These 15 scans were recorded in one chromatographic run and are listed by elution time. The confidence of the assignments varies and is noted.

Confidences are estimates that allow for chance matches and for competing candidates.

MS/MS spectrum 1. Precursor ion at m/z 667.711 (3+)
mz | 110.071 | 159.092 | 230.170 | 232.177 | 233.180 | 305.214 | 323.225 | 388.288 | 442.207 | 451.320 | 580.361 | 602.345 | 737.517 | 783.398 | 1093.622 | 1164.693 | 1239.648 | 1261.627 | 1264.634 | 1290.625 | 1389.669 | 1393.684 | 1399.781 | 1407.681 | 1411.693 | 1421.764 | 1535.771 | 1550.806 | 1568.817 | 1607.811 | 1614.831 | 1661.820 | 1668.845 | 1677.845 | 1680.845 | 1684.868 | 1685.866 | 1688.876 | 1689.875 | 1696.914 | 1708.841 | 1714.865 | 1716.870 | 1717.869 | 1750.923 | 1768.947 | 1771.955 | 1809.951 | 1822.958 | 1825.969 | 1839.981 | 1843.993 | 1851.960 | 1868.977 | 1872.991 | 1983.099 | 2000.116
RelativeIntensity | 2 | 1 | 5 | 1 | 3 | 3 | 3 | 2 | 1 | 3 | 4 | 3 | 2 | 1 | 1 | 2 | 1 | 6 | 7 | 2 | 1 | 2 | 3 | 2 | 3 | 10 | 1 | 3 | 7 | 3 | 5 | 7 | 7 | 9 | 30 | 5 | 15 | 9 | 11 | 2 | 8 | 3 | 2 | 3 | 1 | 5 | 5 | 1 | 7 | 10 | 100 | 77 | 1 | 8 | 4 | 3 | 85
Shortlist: no reliable match

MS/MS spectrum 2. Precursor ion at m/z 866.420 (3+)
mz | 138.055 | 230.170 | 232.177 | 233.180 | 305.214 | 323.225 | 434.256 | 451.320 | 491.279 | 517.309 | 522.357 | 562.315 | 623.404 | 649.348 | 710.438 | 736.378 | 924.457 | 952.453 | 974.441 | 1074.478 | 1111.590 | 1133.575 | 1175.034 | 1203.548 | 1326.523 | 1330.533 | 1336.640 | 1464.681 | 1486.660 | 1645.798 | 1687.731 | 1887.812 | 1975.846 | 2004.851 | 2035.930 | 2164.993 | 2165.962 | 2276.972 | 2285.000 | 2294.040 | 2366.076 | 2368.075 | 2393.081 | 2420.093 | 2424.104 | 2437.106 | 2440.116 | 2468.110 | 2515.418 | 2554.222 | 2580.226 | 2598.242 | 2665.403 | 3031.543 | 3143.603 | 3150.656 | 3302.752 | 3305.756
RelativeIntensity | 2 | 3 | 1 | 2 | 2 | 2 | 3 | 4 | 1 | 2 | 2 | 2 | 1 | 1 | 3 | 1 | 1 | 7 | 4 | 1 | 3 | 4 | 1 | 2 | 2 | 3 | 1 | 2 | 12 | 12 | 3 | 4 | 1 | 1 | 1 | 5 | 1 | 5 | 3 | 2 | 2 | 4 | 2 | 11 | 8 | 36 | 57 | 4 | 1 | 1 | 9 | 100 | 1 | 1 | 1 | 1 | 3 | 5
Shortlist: {"(tmtpro)-EGASSSEPNVSDSNAESTAK(tmtpro) with a sodium ion in place of a proton (+21.982 Da); the site is not settled": "90%"}
Protein match: Diacylglycerol kinase gamma (Dgkg, P49620)
Peak assignments:
451.320,y1
522.357,y2
623.404,y3
710.438,y4
1111.590,y8
1645.798,y13
2035.930,y17
434.256,b1
491.279,b2
562.315,b3
649.348,b4
736.378,b5
952.453,b7
1486.660,b12
1687.731,b14
1887.812,b16
924.457,a7
305.214,intact tag

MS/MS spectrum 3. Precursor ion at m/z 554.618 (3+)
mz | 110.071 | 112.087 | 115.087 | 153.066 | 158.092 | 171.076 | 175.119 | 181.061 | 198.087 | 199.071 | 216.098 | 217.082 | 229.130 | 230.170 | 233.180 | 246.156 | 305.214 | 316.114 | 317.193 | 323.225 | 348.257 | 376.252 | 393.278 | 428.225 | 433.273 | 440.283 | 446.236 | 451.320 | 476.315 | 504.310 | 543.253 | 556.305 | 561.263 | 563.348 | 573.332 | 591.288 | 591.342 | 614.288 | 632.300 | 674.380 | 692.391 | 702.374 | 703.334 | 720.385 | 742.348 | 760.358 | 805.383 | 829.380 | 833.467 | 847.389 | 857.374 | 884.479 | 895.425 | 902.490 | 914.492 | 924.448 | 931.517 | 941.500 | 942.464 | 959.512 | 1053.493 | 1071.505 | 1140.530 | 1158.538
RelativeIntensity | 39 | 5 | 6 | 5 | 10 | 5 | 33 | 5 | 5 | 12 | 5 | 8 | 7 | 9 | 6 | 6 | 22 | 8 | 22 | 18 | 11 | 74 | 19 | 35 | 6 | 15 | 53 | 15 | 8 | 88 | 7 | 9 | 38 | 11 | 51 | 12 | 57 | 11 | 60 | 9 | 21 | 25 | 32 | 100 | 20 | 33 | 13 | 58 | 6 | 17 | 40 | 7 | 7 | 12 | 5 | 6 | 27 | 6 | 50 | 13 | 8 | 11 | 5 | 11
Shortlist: {"(tmtpro)-AQSELS(-h2o)GAADEAAR": "90%"}
Modifications: a TMTpro tag on the N-terminus and dehydration on S6; Bonds covered: 13 of 13; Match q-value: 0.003; Order not fixed by the main ion series: none
Peak assignments:
175.119,y1
246.156,y2
317.193,y3
446.236,y4
561.263,y5
632.300,y6
703.334,y7
760.358,y8
829.380,y9
942.464,y10
1071.505,y11
1158.538,y12
376.252,b1
504.310,b2
591.342,b3
720.385,b4
833.467,b5
902.490,b6
959.512,b7
158.092,y1-17
229.130,y2-17
428.225,y4-18
543.253,y5-18
614.288,y6-18
742.348,y8-18
924.448,y10-18
1053.493,y11-18
1140.530,y12-18
573.332,b3-18
702.374,b4-18
884.479,b6-18
941.500,b7-18
348.257,a1
476.315,a2
563.348,a3
692.391,a4
931.517,a7
198.087,S(-h2o)GA internal
199.071,SE-18 internal
216.098,QS internal
217.082,SE internal
316.114,ADE internal
112.087,imm. R-17
305.214,intact tag

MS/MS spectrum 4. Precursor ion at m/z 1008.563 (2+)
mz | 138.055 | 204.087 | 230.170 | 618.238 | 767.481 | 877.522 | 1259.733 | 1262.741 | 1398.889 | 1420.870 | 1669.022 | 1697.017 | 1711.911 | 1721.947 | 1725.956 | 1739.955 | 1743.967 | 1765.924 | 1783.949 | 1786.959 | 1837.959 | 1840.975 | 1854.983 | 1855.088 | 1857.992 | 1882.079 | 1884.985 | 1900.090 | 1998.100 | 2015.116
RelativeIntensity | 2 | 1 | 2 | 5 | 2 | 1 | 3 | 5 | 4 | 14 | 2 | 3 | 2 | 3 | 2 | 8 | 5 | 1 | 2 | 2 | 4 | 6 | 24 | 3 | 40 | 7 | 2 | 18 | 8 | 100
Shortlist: no reliable match

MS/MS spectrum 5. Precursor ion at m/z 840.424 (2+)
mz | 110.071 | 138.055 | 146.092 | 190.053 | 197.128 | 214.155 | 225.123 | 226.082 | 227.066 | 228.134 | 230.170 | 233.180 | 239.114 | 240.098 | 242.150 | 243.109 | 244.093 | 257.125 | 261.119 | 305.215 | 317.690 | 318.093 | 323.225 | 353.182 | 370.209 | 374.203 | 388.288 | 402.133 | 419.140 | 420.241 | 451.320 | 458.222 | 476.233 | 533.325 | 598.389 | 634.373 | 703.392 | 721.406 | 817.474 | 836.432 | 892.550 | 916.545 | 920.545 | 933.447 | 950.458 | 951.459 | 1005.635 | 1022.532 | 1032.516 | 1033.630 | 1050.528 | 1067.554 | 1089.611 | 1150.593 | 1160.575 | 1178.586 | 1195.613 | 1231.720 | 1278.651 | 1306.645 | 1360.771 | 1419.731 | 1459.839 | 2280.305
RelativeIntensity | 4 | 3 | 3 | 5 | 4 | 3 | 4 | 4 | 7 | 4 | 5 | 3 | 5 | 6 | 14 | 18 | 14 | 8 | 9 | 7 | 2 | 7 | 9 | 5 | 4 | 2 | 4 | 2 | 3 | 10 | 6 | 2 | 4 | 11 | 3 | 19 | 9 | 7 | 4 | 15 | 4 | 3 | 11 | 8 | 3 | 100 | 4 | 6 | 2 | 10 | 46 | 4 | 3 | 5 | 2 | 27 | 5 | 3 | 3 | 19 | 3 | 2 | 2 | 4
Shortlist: {"(tmtpro)-DLTSDDVQQLQN": "99%"}
Modifications: a TMTpro tag on the N-terminus; Bonds covered: 10 of 11; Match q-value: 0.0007; Protein match: cGMP-dependent 3',5'-cyclic phosphodiesterase (Pde2a, Q01062); Order not fixed by the main ion series: Q11-N12
Peak assignments:
261.119,y2
374.203,y3
420.241,b1
533.325,b2
634.373,b3
721.406,b4
836.432,b5
951.459,b6
1050.528,b7
1178.586,b8
1306.645,b9
1419.731,b10
243.109,y2-18
244.093,y2-17
703.392,b4-18
933.447,b6-18
1032.516,b7-18
1160.575,b8-18
1022.532,a7
1150.593,a8
1278.651,a9
214.155,QL-28 internal
228.134,VQ internal
242.150,QL internal
257.125,QQ internal
318.093,SDD internal
370.209,QQL internal
419.140,TSDD internal
305.215,intact tag

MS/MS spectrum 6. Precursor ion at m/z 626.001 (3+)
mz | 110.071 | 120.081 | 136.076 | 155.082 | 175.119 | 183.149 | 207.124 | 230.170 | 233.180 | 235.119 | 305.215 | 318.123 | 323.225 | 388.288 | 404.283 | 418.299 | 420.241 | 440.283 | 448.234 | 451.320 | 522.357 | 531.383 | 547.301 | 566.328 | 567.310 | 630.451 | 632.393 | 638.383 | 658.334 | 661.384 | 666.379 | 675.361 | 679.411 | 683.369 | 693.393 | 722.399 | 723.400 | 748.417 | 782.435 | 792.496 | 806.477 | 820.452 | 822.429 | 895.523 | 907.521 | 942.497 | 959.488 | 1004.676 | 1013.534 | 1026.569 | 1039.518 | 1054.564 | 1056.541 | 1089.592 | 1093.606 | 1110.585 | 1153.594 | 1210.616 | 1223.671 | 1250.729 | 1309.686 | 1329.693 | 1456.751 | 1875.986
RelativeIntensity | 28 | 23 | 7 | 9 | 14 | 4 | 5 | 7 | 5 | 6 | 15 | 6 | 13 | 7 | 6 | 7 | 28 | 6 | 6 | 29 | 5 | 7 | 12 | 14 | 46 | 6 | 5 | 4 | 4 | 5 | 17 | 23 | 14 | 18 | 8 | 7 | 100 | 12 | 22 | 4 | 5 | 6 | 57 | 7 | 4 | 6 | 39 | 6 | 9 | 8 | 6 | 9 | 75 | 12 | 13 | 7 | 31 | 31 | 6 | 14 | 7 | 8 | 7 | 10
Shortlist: {"(tmtpro)-N(deam)FVGPPHFQVIC(cam)R": "99%"}
Modifications: a TMTpro tag on the N-terminus, deamidation on N1 and carbamidomethylation on C12; Bonds covered: 11 of 12; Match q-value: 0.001; Order not fixed by the main ion series: I11-C12
Peak assignments:
175.119,y1
448.234,y3
547.301,y4
675.361,y5
822.429,y6
959.488,y7
1056.541,y8
1153.594,y9
1210.616,y10
1309.686,y11
1456.751,y12
420.241,b1
567.310,b2
666.379,b3
723.400,b4
820.452,b5
1054.564,b7
1329.693,b9
318.123,y2-17
658.334,y5-17
1039.518,y8-17
638.383,a3
1026.569,a7
1875.986,prec
155.082,GP internal
207.124,PH-28 internal
235.119,PH internal
722.399,PHFQVI internal
110.071,imm. H
120.081,imm. F
305.215,intact tag

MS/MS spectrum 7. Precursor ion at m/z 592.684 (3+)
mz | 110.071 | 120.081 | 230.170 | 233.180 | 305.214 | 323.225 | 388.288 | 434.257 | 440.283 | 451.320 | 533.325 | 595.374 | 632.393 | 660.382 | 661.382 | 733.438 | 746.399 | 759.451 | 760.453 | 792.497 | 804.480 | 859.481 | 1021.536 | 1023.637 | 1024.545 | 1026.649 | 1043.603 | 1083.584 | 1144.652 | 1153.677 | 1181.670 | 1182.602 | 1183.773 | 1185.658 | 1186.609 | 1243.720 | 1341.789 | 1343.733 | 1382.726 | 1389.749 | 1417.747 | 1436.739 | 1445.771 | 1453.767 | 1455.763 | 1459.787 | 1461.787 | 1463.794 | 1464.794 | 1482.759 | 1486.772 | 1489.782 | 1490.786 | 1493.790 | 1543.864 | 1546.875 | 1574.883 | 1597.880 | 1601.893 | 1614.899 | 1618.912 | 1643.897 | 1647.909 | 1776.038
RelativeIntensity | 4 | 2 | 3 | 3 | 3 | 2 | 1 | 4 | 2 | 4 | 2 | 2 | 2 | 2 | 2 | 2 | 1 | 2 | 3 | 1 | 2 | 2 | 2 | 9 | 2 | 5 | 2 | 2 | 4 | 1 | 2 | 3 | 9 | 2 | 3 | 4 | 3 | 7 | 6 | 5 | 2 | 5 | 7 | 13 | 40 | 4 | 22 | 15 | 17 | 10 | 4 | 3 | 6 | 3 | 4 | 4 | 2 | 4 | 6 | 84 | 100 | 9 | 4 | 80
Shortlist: {"(tmtpro)-EVVTAIIESGK(tmtpro) plus a sodium ion in place of a proton (+21.982 Da), site not determined": "40%"}
Peak assignments:
451.320,y1
595.374,y3
746.399,y4
859.481,y5
1043.603,y7
1144.652,y8
1243.720,y9
434.257,b1
533.325,b2
632.393,b3
733.438,b4
804.480,b5
1181.670,b8
1153.677,a8
1776.038,prec
305.214,intact tag

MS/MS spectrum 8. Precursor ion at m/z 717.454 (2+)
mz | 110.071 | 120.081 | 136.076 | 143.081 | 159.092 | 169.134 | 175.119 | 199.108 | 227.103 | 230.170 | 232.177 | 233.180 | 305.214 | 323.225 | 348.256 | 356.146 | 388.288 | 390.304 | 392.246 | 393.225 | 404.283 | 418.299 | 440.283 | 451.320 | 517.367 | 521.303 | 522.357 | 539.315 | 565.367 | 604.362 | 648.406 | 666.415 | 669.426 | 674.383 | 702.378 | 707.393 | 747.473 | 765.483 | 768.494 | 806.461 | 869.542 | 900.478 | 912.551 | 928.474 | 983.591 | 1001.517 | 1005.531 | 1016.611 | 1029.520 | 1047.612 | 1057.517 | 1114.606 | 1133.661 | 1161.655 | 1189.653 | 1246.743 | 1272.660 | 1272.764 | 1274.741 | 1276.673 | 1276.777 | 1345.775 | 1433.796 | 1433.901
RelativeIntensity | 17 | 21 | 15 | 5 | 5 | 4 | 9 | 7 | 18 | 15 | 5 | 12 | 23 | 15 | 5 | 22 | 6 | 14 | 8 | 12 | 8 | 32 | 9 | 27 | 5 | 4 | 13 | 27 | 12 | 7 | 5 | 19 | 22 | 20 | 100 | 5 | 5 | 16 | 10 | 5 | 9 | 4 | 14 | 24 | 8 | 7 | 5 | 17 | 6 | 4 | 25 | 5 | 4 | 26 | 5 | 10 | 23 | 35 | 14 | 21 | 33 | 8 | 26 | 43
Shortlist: {"(tmtpro)-IFTVFAK(tmtpro)": "99%"}
Modifications: a TMTpro tag on the N-terminus and a TMTpro tag on K7; Bonds covered: 6 of 6; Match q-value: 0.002; Order not fixed by the main ion series: none
Peak assignments:
451.320,y1
522.357,y2
669.426,y3
768.494,y4
869.542,y5
1016.611,y6
418.299,b1
565.367,b2
666.415,b3
765.483,b4
912.551,b5
983.591,b6
648.406,b3-18
747.473,b4-18
390.304,a1
1433.901,prec
120.081,imm. F
305.214,intact tag

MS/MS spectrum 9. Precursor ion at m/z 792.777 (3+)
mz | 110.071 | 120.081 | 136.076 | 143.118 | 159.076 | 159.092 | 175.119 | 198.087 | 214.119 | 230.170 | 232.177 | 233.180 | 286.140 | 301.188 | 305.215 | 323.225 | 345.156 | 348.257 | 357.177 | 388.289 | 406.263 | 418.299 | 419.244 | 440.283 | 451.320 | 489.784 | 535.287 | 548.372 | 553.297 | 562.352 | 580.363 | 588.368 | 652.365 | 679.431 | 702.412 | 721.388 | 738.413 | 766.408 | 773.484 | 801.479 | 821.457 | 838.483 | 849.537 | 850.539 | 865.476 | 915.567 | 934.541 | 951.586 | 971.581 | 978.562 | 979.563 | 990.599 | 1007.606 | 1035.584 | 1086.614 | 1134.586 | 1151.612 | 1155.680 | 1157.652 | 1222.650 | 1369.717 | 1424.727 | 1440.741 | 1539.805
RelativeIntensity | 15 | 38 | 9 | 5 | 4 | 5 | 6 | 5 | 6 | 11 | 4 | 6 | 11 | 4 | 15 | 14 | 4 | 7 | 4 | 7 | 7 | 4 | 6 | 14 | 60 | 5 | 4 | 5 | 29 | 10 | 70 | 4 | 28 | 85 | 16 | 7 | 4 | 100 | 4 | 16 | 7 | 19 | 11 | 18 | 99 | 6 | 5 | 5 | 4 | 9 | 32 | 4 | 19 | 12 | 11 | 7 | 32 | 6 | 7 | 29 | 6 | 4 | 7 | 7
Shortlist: {"(tmtpro)-TM(ox)VNVLGDAFGTGIVEK(tmtpro) with an M+1 precursor": "99%"}
Modifications: a TMTpro tag on the N-terminus, oxidation on M2 and a TMTpro tag on K17; Bonds covered: 12 of 16; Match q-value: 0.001; Protein match: Excitatory amino acid transporter 3 (Slc1a1, P51907); Order not fixed by the main ion series: D8-F10, G11-T12, G13-I14
Peak assignments:
451.320,y1
580.363,y2
679.431,y3
849.537,y5
1007.606,y7
406.263,b1
553.297,b2
652.365,b3
766.408,b4
865.476,b5
978.562,b6
1035.584,b7
562.352,y2-18
535.287,b2-18
588.368,b3-64
702.412,b4-64
801.479,b5-64
971.581,b7-64
1086.614,b8-64
1157.652,b9-64
738.413,a4
159.076,GT internal
214.119,VN internal
286.140,LGD internal
357.177,LGDA internal
120.081,imm. F
305.215,intact tag
850.539,y5 isotope
979.563,b6 isotope

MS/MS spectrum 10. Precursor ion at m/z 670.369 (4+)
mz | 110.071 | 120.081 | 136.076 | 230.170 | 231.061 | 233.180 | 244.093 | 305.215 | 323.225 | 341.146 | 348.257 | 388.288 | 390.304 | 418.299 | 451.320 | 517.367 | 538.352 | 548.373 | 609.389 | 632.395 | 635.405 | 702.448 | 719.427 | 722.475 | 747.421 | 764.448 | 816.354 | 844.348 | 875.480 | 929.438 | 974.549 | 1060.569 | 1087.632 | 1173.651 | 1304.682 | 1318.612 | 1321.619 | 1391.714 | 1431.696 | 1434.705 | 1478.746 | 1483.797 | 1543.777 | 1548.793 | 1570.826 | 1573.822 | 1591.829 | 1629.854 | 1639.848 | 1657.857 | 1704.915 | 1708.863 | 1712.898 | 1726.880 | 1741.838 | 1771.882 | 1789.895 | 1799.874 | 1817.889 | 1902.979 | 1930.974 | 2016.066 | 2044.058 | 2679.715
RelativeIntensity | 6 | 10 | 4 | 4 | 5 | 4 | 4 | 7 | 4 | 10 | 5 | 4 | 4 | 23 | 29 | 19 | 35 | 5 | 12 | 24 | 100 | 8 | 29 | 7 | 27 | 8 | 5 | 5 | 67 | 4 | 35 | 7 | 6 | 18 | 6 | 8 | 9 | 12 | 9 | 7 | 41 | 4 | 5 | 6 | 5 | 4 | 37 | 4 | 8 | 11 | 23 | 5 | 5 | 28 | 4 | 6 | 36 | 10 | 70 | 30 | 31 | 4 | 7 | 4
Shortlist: no confident match

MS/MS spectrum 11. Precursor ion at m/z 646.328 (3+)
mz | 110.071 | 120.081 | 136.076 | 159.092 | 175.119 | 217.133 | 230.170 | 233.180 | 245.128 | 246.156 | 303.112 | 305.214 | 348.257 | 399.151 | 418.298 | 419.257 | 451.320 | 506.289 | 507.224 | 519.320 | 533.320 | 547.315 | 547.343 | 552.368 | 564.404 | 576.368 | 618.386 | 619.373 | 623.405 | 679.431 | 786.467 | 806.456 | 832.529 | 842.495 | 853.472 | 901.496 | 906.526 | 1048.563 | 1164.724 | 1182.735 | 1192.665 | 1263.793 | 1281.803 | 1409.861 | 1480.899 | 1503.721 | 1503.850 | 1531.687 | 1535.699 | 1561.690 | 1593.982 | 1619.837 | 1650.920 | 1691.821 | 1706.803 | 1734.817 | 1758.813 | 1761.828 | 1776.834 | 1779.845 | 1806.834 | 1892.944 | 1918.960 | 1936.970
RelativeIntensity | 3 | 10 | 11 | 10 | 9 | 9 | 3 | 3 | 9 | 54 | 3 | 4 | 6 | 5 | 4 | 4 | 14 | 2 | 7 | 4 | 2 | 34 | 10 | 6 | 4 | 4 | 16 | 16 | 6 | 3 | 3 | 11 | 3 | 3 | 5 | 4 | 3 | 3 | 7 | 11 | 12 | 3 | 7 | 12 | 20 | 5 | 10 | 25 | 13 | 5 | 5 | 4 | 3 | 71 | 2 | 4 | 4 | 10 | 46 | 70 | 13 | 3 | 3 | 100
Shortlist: no reliable match

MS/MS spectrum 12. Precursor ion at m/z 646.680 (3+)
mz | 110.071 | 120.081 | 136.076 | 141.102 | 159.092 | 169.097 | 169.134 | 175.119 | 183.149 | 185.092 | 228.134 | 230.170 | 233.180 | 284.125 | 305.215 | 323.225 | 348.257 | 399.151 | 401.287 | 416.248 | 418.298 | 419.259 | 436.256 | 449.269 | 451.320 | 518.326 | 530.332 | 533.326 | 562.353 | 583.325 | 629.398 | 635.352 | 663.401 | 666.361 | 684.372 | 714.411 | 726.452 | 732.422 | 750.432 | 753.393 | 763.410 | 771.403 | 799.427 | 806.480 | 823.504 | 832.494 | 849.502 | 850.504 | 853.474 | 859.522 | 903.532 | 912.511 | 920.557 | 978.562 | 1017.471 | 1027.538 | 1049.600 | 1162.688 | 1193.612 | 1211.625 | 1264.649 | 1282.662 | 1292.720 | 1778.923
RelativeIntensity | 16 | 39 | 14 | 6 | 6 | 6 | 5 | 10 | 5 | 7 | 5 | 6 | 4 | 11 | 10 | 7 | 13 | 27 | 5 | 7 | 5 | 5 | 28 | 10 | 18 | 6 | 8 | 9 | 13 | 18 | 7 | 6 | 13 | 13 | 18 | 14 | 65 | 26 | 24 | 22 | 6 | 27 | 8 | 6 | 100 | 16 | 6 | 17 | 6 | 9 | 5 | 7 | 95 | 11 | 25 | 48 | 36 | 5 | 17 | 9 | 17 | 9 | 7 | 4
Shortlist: {"(tmtpro)-MFTSMDPPPVELIR with an M+1 precursor": "99%"}
Modifications: a TMTpro tag on the N-terminus; Bonds covered: 11 of 13; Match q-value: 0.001; Protein match: Negative elongation factor complex member C/D (Nelfcd, A0A8I6B5Y3); Order not fixed by the main ion series: M5-D6
Peak assignments:
175.119,y1
401.287,y3
530.332,y4
629.398,y5
726.452,y6
823.504,y7
920.557,y8
436.256,b1
583.325,b2
684.372,b3
771.403,b4
1017.471,b6
806.480,y7-17
903.532,y8-17
666.361,b3-18
753.393,b4-18
120.081,imm. F
305.215,intact tag

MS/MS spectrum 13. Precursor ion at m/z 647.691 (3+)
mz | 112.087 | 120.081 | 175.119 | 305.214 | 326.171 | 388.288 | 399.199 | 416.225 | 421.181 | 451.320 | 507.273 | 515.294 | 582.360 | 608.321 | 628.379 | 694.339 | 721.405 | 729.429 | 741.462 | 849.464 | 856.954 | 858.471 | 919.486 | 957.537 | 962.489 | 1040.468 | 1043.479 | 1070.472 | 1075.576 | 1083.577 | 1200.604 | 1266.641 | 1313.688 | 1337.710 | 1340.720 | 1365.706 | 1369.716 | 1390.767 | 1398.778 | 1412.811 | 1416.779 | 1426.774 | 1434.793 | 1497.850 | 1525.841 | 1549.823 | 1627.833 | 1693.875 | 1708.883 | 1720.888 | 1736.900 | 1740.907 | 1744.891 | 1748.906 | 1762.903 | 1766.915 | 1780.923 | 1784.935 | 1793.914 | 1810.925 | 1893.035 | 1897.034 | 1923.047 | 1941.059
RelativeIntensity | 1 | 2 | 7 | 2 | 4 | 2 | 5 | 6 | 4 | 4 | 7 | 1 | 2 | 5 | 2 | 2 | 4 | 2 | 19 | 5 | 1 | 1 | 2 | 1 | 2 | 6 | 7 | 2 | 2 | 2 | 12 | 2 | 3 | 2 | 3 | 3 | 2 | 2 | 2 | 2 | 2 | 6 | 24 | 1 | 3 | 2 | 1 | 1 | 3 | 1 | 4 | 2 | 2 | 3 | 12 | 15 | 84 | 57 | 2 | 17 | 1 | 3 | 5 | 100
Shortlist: {"(tmtpro)-SDTLQITDLLVPGSR with a sodium ion in place of a proton (+21.982 Da) (unlocalised)": "90%"}
Protein match: Microtubule-associated protein 2 (Map2, P15146)
Peak assignments:
175.119,y1
416.225,y4
515.294,y5
628.379,y6
741.462,y7
1434.793,y13
1549.823,y14
507.273,b2
608.321,b3
721.405,b4
849.464,b5
1200.604,b8
1313.688,b9
1426.774,b10
1525.841,b11
399.199,y4-17
962.489,y9-17
1075.576,y10-17
1416.779,y13-18
1398.778,a10
1497.850,a11
1941.059,prec
112.087,imm. R-17
305.214,intact tag

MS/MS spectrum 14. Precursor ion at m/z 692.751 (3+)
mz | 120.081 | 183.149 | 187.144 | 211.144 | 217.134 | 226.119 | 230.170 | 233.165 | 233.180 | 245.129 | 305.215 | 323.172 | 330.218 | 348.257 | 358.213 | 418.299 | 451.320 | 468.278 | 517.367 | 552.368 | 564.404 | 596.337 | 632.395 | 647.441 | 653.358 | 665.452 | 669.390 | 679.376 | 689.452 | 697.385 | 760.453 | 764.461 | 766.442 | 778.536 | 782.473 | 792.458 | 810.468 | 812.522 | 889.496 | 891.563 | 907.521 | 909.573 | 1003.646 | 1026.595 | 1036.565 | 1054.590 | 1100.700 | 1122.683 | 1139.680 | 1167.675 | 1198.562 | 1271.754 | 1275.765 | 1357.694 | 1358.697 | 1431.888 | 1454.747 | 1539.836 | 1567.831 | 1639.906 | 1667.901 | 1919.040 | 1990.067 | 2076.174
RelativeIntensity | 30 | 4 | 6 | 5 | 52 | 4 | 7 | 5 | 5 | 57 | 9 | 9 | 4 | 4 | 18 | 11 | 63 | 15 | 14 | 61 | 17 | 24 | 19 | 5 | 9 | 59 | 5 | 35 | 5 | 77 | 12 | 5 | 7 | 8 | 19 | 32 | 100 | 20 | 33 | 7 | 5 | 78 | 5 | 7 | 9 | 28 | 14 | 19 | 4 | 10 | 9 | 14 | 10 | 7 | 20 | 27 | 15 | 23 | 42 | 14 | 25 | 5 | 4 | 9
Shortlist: {"(tmtpro)-YQTIPFLPFLTK(tmtpro)": "99%"}
Modifications: a TMTpro tag on the N-terminus and a TMTpro tag on K12; Bonds covered: 11 of 11; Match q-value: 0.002; Protein match: Sacsin (Sacs, D4A1D3); Order not fixed by the main ion series: none
Peak assignments:
451.320,y1
552.368,y2
665.452,y3
812.522,y4
909.573,y5
468.278,b1
596.337,b2
697.385,b3
810.468,b4
907.521,b5
1054.590,b6
1167.675,b7
647.441,y3-18
891.563,y5-18
679.376,b3-18
792.458,b4-18
669.390,a3
782.473,a4
1026.595,a6
1139.680,a7
183.149,IP-28 internal
211.144,IP internal
217.134,PF-28 internal
245.129,PF internal
358.213,IPF internal
120.081,imm. F
305.215,intact tag

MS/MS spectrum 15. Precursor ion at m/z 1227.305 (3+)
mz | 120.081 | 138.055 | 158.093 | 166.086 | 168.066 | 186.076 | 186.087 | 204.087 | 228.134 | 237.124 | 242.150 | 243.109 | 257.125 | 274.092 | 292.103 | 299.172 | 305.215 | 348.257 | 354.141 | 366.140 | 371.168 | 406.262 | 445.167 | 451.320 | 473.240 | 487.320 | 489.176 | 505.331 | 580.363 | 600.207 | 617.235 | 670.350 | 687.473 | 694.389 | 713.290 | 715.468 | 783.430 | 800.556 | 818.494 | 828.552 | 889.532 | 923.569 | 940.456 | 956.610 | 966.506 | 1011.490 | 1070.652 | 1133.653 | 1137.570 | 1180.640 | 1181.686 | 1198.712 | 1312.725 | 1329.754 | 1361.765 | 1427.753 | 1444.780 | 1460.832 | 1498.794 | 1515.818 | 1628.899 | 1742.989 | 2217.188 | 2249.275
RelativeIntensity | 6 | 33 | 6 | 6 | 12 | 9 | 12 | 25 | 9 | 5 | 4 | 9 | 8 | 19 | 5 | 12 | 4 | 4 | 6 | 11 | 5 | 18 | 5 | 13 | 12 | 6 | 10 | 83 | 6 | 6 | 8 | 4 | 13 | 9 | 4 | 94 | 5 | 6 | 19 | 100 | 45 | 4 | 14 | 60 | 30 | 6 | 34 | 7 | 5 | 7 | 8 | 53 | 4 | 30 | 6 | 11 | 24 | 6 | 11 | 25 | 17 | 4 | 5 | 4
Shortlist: {"(tmtpro)-TVPIIQNQMDALLDFNVNSNELTNGVINAAF": "90%"}
Modifications: a TMTpro tag on the N-terminus; Bonds covered: 14 of 30; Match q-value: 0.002; Protein match: Phosphatidylinositol-binding clathrin assembly protein (Picalm, O55012); Order not fixed by the main ion series: P3-I4, L13-V17, N18-A29
Peak assignments:
166.086,y1
237.124,y2
406.262,b1
505.331,b2
715.468,b4
828.552,b5
956.610,b6
1070.652,b7
1198.712,b8
1329.754,b9
1444.780,b10
1515.818,b11
1628.899,b12
2217.188,b17
487.320,b2-18
1181.686,b8-17
1312.725,b9-17
1427.753,b10-17
1498.794,b11-17
687.473,a4
800.556,a5
158.093,NA-28 internal
186.087,NA internal
228.134,IN internal
242.150,IQ internal
243.109,QN internal
257.125,NAA internal
299.172,INA internal
371.168,QNQ internal
445.167,NSNE internal
489.176,NQMD internal
694.389,PIIQNQ internal
120.081,imm. F
305.215,intact tag

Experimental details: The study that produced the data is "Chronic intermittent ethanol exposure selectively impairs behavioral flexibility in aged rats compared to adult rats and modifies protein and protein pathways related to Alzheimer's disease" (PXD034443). Organism(s): Rattus norvegicus. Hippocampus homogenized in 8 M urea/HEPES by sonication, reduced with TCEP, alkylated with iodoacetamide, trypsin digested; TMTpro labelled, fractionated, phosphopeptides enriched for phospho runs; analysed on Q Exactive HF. Recorded for this sample: material: hippocampus; time: aged (70 weeks old at start); tmt mix: ethanol gavage and water gavage rats; fraction: 7. Digestion: trypsin. The peptides were measured on Q Exactive HF.